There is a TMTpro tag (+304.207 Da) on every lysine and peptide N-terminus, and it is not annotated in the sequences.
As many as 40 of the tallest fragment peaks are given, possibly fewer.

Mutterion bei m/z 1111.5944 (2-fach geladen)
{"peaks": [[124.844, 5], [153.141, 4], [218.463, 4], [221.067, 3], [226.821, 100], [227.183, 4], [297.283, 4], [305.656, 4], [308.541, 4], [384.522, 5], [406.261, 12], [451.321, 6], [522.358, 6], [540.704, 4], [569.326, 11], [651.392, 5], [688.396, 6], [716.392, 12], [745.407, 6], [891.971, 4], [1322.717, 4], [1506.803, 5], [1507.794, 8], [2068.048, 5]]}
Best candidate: TYFPSPWSGLMEAK (0.99)
PTMs: only the fixed ones
Calculated mass: 2221.1739 Da
Explained intensity: 33%
Bond coverage: 7 of 13
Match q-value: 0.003
Measured neutral mass: 2221.174 Da
Order not fixed by the main ion series: P4-S5, P6-M11
Fragment ions:
ion	m/z
b1	406.261
y1	451.321
y2	522.358
b2	569.326
y3	651.392
a3	688.396
b3	716.392
y9	1322.717
y11	1506.803
y11 13C	1507.794

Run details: Digestion enzyme: trypsin. Analysis was carried out on Orbitrap Fusion Lumos.